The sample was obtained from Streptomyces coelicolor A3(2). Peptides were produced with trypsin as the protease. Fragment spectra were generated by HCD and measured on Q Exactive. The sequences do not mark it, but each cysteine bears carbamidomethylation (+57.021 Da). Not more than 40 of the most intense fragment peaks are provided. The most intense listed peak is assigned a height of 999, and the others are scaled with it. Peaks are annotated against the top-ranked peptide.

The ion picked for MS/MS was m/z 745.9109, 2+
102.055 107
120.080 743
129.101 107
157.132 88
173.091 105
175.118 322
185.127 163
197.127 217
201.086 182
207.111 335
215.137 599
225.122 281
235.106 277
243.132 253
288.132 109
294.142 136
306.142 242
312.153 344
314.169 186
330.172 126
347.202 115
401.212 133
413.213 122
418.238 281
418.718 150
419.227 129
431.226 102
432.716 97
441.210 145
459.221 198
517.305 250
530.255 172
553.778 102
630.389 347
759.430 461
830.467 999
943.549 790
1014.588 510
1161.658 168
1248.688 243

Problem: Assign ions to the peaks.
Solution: {"y1 +R": 175.118, "y3 +TA": 347.202, "y4 +A": 418.238, "y5 +V": 517.305, "y6 +L": 630.389, "y7 +E": 759.430, "y8 +A": 830.467, "y9 +L": 943.549, "y10 +A": 1014.588, "y11 +F": 1161.658, "y12 +S": 1248.688, "b2 +EL": 243.132, "y3-NH3": 330.172, "y4-NH3": 401.212, "b2-H2O": 225.122, "b3-H2O": 312.153, "b4-H2O": 459.221, "b5-H2O": 530.255, "a1": 102.055, "a2": 215.137, "int(AL-CO)": 157.132, "int(AT)": 173.091, "int(AL)": 185.127, "int(AE)": 201.086, "int(SF-CO)": 207.111, "int(SF)": 235.106, "int(SFA-H2O)": 288.132, "int(SFA)": 306.142, "int(LAE)": 314.169, "int(LSFA)": 419.227, "imm. F": 120.080}

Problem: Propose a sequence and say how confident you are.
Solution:
  ELSFALAELVATAR (confidence 0.99)